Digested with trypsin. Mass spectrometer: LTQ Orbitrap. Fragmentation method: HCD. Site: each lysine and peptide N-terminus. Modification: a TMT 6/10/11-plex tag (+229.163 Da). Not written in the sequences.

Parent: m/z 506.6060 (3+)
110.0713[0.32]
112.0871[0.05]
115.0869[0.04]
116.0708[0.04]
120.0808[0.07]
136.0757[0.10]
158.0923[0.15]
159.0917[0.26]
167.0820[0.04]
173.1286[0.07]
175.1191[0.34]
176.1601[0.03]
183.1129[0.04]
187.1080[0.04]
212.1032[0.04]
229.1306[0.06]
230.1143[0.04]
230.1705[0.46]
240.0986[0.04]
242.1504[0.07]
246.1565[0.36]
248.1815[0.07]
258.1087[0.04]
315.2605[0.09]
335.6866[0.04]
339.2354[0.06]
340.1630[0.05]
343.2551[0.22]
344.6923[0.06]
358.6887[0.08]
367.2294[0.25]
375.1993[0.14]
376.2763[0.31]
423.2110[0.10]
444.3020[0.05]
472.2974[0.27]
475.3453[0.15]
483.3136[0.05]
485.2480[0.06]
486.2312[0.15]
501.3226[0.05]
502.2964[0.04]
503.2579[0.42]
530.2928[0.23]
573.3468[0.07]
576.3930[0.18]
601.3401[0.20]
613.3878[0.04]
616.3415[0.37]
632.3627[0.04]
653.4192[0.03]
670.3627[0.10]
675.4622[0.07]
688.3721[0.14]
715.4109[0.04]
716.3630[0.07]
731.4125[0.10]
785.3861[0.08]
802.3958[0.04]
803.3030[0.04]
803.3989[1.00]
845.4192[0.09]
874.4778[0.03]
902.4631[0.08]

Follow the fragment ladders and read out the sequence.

The precursor's neutral mass is 1516.796 Da, given m/z 506.6060 and charge 3+.

y series, C-terminal end first, starting from the mass of water plus a proton (19.018):
y1 175.1191: +156.1013 = R
y2 246.1565: +71.0374 = A
y3 375.1993: +129.0428 = E
y4 503.2579: +128.0586 = Q
y5 616.3415: +113.0836 = L/I
y6 715.4109: +99.0694 = V
Remainder from the last y ion to MH+: 802.39 = an unassigned stretch

For the b series, read from the N-terminus and start from a proton (1.007):
b1 343.2551: +342.2478 = L/I with the terminal +229.16
b2 472.2974: +129.0423 = E
b3 601.3401: +129.0427 = E
b4 688.3721: +87.0320 = S
b5 803.3989: +115.0268 = D
b6 902.4631: +99.0642 = V

The matched peptide reads LEESDVLQEAR and has a calculated mass of 1516.794 Da. The masses do not tell L from I, so that choice is not read from the ladders.

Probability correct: 0.99
Fragment annotation:
y1	175.1191
y2	246.1565
y3	375.1993
y4	503.2579
y5	616.3415
y6	715.4109
b1	343.2551
b2	472.2974
b3	601.3401
b4	688.3721
b5	803.3989
b6	902.4631
y1-NH3	158.0923
y2-NH3	229.1306
y4-H2O	485.2480
y4-NH3	486.2312
b4-H2O	670.3627
b5-H2O	785.3861
a1	315.2605
a2	444.3020
a3	573.3468
a6	874.4778
int. QE-CO	230.1143
int. QE-H2O	240.0986
int. LQ	242.1504
int. QE	258.1087
imm R-NH3	112.0871
tag ion	230.1705